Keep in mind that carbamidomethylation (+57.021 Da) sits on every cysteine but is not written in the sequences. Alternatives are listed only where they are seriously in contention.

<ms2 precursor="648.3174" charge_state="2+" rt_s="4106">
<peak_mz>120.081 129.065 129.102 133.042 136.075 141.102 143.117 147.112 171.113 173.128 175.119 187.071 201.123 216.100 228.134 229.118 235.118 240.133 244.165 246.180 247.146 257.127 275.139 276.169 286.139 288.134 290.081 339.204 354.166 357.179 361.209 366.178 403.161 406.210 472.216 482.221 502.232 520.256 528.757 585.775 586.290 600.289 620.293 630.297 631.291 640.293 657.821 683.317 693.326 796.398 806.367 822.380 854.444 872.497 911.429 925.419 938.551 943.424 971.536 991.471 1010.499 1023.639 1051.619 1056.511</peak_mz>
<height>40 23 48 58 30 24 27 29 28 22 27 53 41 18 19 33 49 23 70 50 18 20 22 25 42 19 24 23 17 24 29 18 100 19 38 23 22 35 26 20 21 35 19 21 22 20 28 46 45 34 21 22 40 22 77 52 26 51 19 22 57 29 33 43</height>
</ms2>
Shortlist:
- EGVVDIYNCVK: confident, 99%
Formula: C56H90N14O19S
Calculated monoisotopic mass: 1294.6227 Da
Error: -1.9 ppm
Share of listed intensity explained: 29%
Bond coverage: 9 of 10
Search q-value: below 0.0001
Neutral mass: 1294.620 Da
Stretches of unproven order: E1-G2
What each peak is:
y7	911.429
C(cam) immonium	133.042
y8	1010.499
b2	187.071
y2	246.180
y1-H2O	129.102
y5	683.317
b3	286.139
y4	520.256
y6	796.398
Y immonium	136.075
y1	147.112
b5-H2O	482.221
y3	406.210

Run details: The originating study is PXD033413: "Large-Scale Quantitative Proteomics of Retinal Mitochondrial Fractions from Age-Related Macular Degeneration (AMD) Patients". The biological source of the sample is Homo sapiens. Recorded for this sample: material: retinal pigment epithelium, organelle-enriched fraction; clinical group: early AMD (Minnesota Grading System stage 2). Digestion enzyme: trypsin. The experiment used Orbitrap Fusion Lumos as its mass spectrometer.